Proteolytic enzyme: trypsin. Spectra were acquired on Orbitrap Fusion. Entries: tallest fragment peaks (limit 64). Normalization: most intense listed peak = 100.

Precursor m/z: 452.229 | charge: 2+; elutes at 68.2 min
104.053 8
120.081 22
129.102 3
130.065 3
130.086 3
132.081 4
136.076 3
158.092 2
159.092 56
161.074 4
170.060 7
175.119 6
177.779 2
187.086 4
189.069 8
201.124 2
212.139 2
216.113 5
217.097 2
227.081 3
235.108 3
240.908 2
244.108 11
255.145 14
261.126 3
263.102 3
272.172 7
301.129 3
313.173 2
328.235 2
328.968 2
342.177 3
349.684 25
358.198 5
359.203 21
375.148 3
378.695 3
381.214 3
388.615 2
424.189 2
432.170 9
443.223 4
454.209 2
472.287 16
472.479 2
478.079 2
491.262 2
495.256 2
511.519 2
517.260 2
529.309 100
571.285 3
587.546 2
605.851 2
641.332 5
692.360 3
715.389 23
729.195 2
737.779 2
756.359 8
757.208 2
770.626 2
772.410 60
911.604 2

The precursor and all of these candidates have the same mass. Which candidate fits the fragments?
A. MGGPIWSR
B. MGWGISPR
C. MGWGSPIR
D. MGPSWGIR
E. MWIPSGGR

Answer: B
Number of matched b and y ions: 5 for A, 11 for B, 9 for C, 5 for D and 2 for E.

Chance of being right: 99%
Assigned peaks: 104.053 = imm M | 158.092 = y1-NH3+ | 159.092 = imm W | 161.074 = a2+ | 175.119 = y1+ | 189.069 = b2+ | 201.124 = internal IS | 216.113 = internal GW-CO | 244.108 = internal GW | 255.145 = y2-NH3+ | 272.172 = y2+ | 301.129 = internal GWG | 342.177 = y3-NH3+ | 349.684 = y6-NH3++ | 358.198 = y6++ | 359.203 = y3+ | 375.148 = b3+ | 432.170 = b4+ | 443.223 = parent-H2O++ | 472.287 = y4+ | 529.309 = y5+ | 715.389 = y6+ | 772.410 = y7+